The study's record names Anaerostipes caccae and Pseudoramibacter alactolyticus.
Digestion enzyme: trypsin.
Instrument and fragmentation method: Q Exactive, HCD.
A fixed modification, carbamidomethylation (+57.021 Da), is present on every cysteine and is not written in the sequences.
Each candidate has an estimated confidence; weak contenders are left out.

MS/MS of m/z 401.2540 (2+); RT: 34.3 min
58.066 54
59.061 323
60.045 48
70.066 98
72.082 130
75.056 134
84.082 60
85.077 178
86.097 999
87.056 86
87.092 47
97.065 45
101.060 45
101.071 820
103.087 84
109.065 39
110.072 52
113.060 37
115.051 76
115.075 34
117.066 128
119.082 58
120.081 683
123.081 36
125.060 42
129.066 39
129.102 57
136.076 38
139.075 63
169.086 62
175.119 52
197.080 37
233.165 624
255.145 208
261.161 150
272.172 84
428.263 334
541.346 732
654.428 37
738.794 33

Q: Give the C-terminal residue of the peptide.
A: Arginine (R).

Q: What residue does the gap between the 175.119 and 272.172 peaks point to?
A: Gap 97.053: proline (P), residue mass 97.053.

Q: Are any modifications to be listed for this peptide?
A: None.

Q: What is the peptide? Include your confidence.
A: FIIGVPR (98%)

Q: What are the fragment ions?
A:
L/I immonium	86.097
y5	541.346
F immonium	120.081
a2	233.165
y4	428.263
y2-17	255.145
b2	261.161
V immonium	72.082
P immonium	70.066
y2	272.172
y1	175.119
y6	654.428

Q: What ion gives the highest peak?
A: That's L/I immonium at m/z 86.097, in other words the immonium ion of leucine or isoleucine.